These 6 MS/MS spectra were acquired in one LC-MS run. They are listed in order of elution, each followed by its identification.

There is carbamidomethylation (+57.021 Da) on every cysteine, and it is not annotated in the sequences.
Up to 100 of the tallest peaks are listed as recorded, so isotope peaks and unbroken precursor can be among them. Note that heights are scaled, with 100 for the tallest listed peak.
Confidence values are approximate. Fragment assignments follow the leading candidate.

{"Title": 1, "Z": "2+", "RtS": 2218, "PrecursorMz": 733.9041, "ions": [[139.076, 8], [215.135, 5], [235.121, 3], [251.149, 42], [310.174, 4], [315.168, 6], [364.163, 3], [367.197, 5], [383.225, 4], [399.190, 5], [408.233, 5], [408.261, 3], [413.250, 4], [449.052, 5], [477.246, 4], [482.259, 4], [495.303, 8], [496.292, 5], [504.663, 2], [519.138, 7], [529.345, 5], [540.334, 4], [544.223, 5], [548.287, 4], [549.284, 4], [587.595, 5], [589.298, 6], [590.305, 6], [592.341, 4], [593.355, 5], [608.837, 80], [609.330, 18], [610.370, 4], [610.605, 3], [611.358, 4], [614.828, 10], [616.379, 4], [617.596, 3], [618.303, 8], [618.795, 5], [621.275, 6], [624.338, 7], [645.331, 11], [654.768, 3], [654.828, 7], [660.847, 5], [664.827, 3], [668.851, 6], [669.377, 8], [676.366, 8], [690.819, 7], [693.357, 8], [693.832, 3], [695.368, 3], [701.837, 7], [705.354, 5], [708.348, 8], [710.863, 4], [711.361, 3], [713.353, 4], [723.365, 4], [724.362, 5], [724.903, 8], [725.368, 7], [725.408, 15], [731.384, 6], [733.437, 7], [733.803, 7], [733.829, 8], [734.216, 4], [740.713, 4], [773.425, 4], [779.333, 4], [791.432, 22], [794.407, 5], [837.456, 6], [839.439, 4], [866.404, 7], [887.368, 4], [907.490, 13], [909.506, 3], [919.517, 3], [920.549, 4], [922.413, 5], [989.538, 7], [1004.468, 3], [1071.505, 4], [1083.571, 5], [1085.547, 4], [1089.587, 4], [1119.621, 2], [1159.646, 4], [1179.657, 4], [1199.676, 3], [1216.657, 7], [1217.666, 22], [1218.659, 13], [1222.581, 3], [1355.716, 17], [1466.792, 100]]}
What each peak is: 251.149: b2 | 310.174: y2 | 364.163: int(HPE) | 477.246: b4 | 482.259: int(PAEIA) | 548.287: b5 | 608.837: y11++ | 660.847: b12++ | 668.851: y12-NH3++ | 676.366: b6 | 724.903: parent-H2O++ | 773.425: b7 | 791.432: y7 | 919.517: y8 | 1119.621: y10 | 1216.657: y11 | 1466.792: parent
Ranking:
- IHPEAKPAEIAYK, probability 99%
Explained intensity: 38%; From protein: Myo-inositol transporter 2 (itr2, P87110); Order not fixed by the main ion series: I1-H2, A8-A11

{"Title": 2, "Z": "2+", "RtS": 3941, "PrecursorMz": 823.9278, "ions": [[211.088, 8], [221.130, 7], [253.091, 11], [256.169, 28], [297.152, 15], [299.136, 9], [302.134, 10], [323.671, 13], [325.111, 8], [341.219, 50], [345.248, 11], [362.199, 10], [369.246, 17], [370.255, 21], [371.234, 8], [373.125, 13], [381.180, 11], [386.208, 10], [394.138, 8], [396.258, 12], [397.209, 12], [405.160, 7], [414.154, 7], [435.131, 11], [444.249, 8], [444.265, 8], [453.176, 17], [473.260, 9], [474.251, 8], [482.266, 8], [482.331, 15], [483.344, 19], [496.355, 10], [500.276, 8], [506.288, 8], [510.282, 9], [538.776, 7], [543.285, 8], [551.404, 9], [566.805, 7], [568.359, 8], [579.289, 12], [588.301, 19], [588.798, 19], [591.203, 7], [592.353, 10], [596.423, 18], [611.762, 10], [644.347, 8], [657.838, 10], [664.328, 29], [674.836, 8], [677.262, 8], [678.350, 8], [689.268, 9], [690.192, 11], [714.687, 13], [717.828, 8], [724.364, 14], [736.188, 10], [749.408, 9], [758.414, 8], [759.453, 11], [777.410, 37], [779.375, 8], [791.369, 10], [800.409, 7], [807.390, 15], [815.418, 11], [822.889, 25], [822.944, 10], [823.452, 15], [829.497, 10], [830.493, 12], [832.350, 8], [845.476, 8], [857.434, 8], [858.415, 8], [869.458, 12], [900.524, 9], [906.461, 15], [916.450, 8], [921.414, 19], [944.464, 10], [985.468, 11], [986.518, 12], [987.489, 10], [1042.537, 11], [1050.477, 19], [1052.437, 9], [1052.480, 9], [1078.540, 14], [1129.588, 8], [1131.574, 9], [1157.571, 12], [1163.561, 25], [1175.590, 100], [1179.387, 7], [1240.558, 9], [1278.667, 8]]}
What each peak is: 302.134: int(TAE) | 341.219: b3 | 362.199: y3 | 579.289: y12-H2O++ | 588.301: y12++ | 588.798: y12++ iso1 | 664.328: y7 | 724.364: b7-NH3 | 777.410: y8 | 815.418: parent-NH3++ | 906.461: y9 | 1078.540: y11 | 1157.571: y12-H2O | 1175.590: y12
Ranking:
- ILNMPTAELGSSASQK, probability 90%
Explained intensity: 28%; From protein: Serine--tRNA ligase, mitochondrial (dia4, Q9UTB2); Order not fixed by the main ion series: I1-N3, T6-A7, G10-A13, S14-K16

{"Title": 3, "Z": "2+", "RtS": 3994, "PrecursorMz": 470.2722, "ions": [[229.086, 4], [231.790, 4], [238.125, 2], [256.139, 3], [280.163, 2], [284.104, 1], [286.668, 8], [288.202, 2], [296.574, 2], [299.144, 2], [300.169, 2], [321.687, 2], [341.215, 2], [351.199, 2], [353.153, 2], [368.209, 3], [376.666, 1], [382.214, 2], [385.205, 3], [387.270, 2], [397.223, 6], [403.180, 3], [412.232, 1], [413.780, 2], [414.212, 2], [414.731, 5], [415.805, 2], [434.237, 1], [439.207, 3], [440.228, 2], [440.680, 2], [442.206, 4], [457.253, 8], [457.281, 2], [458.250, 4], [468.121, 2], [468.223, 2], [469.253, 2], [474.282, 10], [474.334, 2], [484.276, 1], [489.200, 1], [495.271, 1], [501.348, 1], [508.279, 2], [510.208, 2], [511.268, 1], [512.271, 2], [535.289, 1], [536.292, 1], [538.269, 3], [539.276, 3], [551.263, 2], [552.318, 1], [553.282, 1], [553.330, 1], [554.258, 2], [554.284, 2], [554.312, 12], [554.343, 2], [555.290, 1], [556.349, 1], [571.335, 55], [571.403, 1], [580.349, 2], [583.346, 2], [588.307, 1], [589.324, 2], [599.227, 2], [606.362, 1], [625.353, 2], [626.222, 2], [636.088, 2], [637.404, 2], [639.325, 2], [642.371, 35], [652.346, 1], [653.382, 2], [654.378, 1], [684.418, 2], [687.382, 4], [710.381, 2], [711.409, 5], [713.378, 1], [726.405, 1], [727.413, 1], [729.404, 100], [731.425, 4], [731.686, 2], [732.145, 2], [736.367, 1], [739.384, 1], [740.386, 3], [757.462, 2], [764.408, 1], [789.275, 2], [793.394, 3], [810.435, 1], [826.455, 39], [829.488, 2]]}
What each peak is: 280.163: b3-H2O | 288.202: y2 | 300.169: int(WI) | 321.687: y5++ | 351.199: b4-H2O | 397.223: int(PWI) | 442.206: int(SAPW) | 457.253: y3-NH3 | 474.282: y3 | 554.312: y4-NH3 | 571.335: y4 | 642.371: y5 | 652.346: b6 | 729.404: y6 | 826.455: y7
Ranking:
- LPSAPWIR, probability 99%
Explained intensity: 61%; From protein: Lysophospholipid acyltransferase (ale1, O42916); Order not fixed by the main ion series: I7-R8

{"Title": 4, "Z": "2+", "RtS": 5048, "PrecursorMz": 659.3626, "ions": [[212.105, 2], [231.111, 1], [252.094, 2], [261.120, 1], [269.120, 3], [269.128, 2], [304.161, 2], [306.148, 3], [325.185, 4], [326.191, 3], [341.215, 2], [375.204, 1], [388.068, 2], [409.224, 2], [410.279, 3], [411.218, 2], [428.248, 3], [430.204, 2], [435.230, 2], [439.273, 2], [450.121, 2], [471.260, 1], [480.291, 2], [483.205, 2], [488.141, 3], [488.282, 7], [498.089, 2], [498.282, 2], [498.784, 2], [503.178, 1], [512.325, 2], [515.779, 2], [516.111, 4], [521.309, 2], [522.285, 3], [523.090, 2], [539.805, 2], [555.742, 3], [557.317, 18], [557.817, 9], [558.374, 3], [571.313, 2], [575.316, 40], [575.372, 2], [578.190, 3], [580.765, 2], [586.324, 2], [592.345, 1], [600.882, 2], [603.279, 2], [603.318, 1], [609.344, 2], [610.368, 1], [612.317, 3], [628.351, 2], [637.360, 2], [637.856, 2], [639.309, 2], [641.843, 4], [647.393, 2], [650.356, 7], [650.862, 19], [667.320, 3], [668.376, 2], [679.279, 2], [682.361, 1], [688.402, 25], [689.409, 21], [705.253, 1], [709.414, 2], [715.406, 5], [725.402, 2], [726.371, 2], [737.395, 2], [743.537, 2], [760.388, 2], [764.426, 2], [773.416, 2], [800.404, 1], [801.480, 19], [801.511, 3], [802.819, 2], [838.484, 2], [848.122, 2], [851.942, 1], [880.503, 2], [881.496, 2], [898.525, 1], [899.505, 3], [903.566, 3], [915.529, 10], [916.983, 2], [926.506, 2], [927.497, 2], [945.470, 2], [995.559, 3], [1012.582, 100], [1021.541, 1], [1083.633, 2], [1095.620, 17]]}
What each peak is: 212.105: int(PN) | 304.161: y2 | 306.148: b3 | 325.185: int(PNL) | 375.204: y3 | 428.248: int(NLLS) | 471.260: y4-NH3 | 488.282: y4 | 498.282: y9-NH3++ | 498.784: y9-NH3++ iso1 | 557.317: y10++ | 557.817: y10++ iso1 | 575.316: y5 | 612.317: b6-H2O | 650.356: parent-H2O++ | 650.862: parent-NH3++ | 688.402: y6 | 689.409: y6 iso1 | 725.402: b7-H2O | 726.371: b7-NH3 | 801.480: y7 | 915.529: y8 | 926.506: b9-NH3 | 995.559: y9-NH3 | 1012.582: y9 | 1095.620: y10-H2O
Ranking:
- GFTPNLLSLAER, probability 99%
Explained intensity: 68%; From protein: Uncharacterized pyrophosphatase/phosphodiesterase C725.05c (SPBC725.05c, O94323); Order not fixed by the main ion series: G1-F2, E11-R12

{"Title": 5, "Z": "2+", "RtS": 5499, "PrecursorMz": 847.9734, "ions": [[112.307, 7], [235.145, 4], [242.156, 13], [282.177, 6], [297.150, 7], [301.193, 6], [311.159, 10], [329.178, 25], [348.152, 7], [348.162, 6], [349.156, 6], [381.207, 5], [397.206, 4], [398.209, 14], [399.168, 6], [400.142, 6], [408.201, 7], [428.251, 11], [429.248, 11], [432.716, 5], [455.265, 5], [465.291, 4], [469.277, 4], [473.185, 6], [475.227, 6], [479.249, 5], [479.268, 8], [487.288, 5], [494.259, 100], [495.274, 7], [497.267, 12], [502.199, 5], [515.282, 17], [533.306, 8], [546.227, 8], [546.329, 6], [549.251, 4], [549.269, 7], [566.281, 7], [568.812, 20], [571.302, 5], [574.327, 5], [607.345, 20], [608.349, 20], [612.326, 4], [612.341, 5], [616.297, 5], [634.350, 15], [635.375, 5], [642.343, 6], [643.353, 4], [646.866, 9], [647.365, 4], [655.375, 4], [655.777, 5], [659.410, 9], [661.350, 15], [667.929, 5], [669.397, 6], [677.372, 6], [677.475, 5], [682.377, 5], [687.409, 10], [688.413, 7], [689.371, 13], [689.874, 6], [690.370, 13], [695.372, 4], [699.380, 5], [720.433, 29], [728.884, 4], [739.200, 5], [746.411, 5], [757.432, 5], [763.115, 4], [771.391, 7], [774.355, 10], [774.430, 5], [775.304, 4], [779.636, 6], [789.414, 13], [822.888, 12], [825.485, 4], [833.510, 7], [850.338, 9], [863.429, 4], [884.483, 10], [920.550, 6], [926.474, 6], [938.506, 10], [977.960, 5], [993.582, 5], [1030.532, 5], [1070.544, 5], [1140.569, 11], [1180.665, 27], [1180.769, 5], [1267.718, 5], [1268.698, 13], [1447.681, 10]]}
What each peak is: 282.177: b3-H2O | 397.206: y3 | 428.251: b4 | 487.288: a5 | 494.259: y4 | 497.267: b5-H2O | 515.282: b5 | 533.306: y9-H2O++ | 574.327: int(PYSLL) | 607.345: y5 | 612.341: b6 | 634.350: y11++ | 687.409: int(PYSLLL) | 688.413: int(PYSLLL) iso1 | 689.371: y12-H2O++ | 689.874: y12-H2O++ iso1 | 720.433: y6 | 746.411: y13-NH3++ | 833.510: y7 | 920.550: y8 | 1180.665: y10 | 1267.718: y11
Ranking:
- VSLQSPYSLLLPYSK, probability 99%
Explained intensity: 36%; From protein: Protein big1 (big1, Q9Y7R6); Order not fixed by the main ion series: V1-Q4, Y13-K15

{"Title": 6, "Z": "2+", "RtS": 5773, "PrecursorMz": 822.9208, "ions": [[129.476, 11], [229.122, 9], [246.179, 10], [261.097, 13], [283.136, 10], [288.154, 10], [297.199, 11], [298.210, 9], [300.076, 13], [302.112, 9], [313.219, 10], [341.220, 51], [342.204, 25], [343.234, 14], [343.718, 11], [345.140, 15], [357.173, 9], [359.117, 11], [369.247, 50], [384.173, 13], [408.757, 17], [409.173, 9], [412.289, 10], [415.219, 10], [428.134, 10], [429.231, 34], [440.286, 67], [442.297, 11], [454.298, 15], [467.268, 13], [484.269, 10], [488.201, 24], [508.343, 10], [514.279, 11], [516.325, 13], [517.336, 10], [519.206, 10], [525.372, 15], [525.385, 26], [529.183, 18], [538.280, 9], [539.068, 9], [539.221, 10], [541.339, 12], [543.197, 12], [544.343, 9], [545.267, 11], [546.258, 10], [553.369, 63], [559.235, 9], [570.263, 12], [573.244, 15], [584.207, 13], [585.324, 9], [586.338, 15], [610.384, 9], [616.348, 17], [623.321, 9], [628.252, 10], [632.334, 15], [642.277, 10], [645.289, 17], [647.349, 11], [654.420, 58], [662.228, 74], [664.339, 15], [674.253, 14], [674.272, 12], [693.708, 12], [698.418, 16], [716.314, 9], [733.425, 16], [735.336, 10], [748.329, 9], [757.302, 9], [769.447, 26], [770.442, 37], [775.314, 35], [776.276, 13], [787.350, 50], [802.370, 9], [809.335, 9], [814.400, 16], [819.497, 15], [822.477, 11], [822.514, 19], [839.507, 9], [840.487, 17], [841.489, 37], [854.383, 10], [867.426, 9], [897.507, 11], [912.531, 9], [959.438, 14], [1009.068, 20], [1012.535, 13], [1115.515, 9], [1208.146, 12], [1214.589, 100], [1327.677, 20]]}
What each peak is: 341.220: int(GVLA) | 342.204: int(DIL) | 345.140: int(TDAG) | 359.117: int(DAGD) | 369.247: b4 | 412.289: a5 | 440.286: b5 | 553.369: b6 | 654.420: b7 | 748.329: y7 | 769.447: b8 | 787.350: y8-H2O | 814.400: parent-NH3++ | 840.487: b9 | 897.507: b10 | 1012.535: b11 | 1214.589: b13 | 1327.677: b14
Ranking:
- VGVLAITDAGDSDILDA, probability 99%
Explained intensity: 35%; From protein: Large ribosomal subunit protein eL30A (rpl3001, P52808); Order not fixed by the main ion series: V1-L4, S12-D13, L15-A17

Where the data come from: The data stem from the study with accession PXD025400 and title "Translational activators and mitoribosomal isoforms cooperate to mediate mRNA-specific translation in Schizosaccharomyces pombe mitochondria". The biological material was derived from Schizosaccharomyces pombe 927. The study identifies translational activators (Cbp7, Cbp8) and partners controlling Cytb and Cox1 synthesis in fission yeast mitochondria. cMyc-tagged Cbp7, Mrh5 and Ppr4 were immunoprecipitated from mitochondrial extracts, with an untagged wild type as control, and co-purifying proteins were identified by LC-MS/MS. The sample: material: mitochondria; extract: anti-cMyc immunoprecipitate. Protease used: trypsin. These spectra were measured on timsTOF Pro.